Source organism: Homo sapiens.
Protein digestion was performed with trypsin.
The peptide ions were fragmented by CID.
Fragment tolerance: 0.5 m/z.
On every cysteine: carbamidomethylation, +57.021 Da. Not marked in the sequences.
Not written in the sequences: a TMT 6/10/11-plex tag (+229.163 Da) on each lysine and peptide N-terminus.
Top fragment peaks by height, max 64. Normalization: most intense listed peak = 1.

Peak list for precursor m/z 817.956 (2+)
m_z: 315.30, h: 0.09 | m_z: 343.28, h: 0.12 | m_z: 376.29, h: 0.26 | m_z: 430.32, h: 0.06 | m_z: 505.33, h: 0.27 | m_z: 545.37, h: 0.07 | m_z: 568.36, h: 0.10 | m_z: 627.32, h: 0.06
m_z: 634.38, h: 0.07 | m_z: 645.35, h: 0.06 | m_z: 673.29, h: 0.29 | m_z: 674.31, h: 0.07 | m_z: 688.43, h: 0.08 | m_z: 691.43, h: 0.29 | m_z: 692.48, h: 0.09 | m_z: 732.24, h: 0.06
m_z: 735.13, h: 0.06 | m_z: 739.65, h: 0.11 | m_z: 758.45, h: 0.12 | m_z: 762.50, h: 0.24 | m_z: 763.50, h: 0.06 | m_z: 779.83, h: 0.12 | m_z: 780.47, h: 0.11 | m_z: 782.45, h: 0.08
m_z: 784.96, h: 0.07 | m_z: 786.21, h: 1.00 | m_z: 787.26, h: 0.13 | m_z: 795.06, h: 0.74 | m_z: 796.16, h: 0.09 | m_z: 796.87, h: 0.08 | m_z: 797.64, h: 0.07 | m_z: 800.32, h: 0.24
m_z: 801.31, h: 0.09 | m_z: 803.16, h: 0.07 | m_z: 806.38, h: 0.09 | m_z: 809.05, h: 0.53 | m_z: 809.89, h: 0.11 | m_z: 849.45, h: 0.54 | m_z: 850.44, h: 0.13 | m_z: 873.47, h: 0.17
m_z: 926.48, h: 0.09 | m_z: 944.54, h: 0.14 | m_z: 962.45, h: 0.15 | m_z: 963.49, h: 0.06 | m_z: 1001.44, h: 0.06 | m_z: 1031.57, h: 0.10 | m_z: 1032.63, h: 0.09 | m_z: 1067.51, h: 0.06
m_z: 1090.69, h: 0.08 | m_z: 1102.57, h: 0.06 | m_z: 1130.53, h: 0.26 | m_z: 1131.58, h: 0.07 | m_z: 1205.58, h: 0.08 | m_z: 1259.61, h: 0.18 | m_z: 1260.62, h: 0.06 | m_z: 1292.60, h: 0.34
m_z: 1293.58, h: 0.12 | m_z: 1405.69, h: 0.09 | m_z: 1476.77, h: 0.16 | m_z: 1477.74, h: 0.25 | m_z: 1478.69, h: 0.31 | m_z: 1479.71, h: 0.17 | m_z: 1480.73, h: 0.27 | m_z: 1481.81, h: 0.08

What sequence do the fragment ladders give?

The precursor ion (m/z 817.956, charge 2+) has a neutral mass of 1633.897 Da.

y series, C-terminal end first, starting from the mass of water plus a proton (19.018):
y1 376.29: +357.27 = K(+229.16)
y2 505.33: +129.04 = E
y3 634.38: +129.05 = E
y4 691.43: +57.05 = G
y5 762.50: +71.07 = A
y6 849.45: +86.95 = S
y7 962.45: +113.00 = L/I
y8 1090.69: +128.24 = Q
y9 1205.58: +114.89 = maybe D
y10 1292.60: +87.02 = S
What remains between the final y ion and the whole peptide (MH+)? 342.30 = L/I with the terminal +229.16

Here is the b series, read from the N-terminus and starting from a proton (1.007):
b1 343.28: +342.27 = L/I with the terminal +229.16
b2 430.32: +87.04 = S
b3 545.37: +115.05 = maybe D
b4 673.29: +127.92 = Q
b6 873.47: +200.18 = possibly A + E, or L/I + S, or T + V (order not shown)
b7 944.54: +71.07 = A
b8 1001.44: +56.90 = G
b9 1130.53: +129.09 = E
b10 1259.61: +129.08 = E
Interval from the last b ion to the full peptide (MH+ less H2O): 357.28 = K(+229.16)

So far the sequence reads LS{115.05}QLSAGEEK, with masses in place of the unread parts. Leu and Ile weigh the same, so both are written L.

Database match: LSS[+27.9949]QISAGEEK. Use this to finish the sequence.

Gap 115.05 -> S[+27.9949] (115.027)
Total: 1633.893 Da calculated, 1633.897 Da from the precursor.

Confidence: 85%
Marked peaks: 376.29: y1; 505.33: y2; 634.38: y3; 691.43: y4; 762.50: y5; 849.45: y6; 962.45: y7; 1090.69: y8; 1205.58: y9; 1292.60: y10; 343.28: b1; 430.32: b2; 545.37: b3; 673.29: b4; 873.47: b6; 944.54: b7; 1001.44: b8; 1130.53: b9; 1259.61: b10; 926.48: b7-H2O; 315.30: a1; 645.35: a4; 758.45: a5; 1102.57: a9; 809.05: parent-H2O++; 692.48: y4 13C; 763.50: y5 13C; 850.44: y6 13C; 963.49: y7 13C; 1131.58: b9 13C; 1260.62: b10 13C; 1293.58: y10 13C